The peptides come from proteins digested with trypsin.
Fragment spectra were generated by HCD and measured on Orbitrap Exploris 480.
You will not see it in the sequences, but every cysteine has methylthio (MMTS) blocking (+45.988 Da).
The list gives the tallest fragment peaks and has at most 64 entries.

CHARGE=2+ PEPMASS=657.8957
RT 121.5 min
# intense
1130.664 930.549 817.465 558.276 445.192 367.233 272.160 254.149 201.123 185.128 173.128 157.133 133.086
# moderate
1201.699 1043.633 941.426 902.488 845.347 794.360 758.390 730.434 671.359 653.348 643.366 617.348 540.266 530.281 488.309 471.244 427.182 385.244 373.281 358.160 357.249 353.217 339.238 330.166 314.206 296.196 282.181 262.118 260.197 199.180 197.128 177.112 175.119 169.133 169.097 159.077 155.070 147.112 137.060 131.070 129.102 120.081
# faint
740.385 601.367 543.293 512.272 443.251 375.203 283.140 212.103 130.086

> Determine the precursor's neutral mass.
In daltons, 1313.777, from (m/z − 1.00728) × 2.

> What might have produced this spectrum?
IASLISLEDILK
Probability: 99%

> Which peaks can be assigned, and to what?
147.112 is y1, 260.197 is y2, 373.281 is y3, 488.309 is y4, 617.348 is y5, 730.434 is y6, 817.465 is y7, 930.549 is y8, 1043.633 is y9, 1130.664 is y10, 1201.699 is y11, 185.128 is b2, 272.160 is b3, 385.244 is b4, 129.102 is y1-H2O, 130.086 is y1-NH3, 254.149 is b3-H2O, 367.233 is b4-H2O, 157.133 is a2, 357.249 is a4, 159.077 is int(AS), 173.128 is int(SL-CO), 201.123 is int(SL), 296.196 is int(SLI-H2O), 314.206 is int(SLI), 330.166 is int(SLE), 358.160 is int(LED), 443.251 is int(ISLE), 445.192 is int(SLED), 471.244 is int(LEDI)

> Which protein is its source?
Kinesin motor domain-containing protein (AXG93_3242s1210, A0A176WHD9), residues 1018 to 1029; the same sequence is also encoded elsewhere (other genes: 1).

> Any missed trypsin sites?
No, none.

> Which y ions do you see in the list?
y1, y2, y3, y4, y5, y6, y7, y8, y9, y10 and y11.